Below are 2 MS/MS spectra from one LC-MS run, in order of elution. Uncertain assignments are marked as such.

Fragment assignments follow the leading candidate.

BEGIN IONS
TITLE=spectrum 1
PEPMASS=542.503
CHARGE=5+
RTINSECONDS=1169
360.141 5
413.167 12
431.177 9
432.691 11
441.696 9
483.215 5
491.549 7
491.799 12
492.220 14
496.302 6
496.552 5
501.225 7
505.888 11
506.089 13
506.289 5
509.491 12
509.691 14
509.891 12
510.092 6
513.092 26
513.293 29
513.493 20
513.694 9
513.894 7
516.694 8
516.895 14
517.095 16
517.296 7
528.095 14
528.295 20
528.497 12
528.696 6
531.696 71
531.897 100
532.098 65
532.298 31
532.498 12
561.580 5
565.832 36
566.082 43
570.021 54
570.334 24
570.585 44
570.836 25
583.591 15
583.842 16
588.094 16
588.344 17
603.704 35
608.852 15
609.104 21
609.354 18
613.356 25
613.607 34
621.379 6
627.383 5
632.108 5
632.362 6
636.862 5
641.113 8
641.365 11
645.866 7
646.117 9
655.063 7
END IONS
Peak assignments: -
Proposed sequence: unidentified
Observed mass: 2707.479 Da

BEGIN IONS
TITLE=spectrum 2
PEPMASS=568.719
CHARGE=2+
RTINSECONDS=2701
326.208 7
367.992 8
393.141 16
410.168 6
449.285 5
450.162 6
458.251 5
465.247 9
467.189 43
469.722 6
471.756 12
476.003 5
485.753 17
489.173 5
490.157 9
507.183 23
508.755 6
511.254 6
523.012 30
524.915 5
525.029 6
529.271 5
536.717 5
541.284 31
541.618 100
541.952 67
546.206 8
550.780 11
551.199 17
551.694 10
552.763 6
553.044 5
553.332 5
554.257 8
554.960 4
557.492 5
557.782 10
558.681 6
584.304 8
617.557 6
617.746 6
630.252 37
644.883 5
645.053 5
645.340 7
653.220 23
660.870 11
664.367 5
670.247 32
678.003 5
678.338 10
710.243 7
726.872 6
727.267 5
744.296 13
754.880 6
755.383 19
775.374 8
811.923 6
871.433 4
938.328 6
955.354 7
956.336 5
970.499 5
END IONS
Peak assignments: b4 393.141, y4 410.168, y5-NH3 450.162, y5 467.189, b5-H2O 489.173, b5-NH3 490.157, b5 507.183, y6 630.252, b6-NH3 653.220, b6 670.247, b7-NH3 710.243, b7 727.267, y7 744.296, b10-NH3 938.328, b10 955.354
Proposed sequence: GGYDNYGGGNY, probability 98%
Modified residues: none
Source protein: Heterogeneous nuclear ribonucleoproteins A2/B1 (HNRNPA2B1, P22626)
Protein positions: 285-295
Observed mass: 1135.423 Da

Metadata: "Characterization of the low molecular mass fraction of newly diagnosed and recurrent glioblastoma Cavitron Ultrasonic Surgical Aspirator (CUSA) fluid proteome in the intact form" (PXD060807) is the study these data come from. The sample is from Homo sapiens. CUSA fluid centrifuged and pooled; 50 µg protein diluted in 0.1% formic acid and filtered through a 10 kDa FASP device; filtrate lyophilized and analysed undigested by nanoLC C18, Orbitrap Elite positive ESI, top-20 CID DDA. The sample: material: CUSA fluid from tumor core; clinical group: newly diagnosed glioblastoma; extract: <10 kDa filtrate, intact peptides (FASP); pooling: pooled across patients. Note that the peptides were measured with no protease digestion. The peptides were measured on LTQ Orbitrap Elite.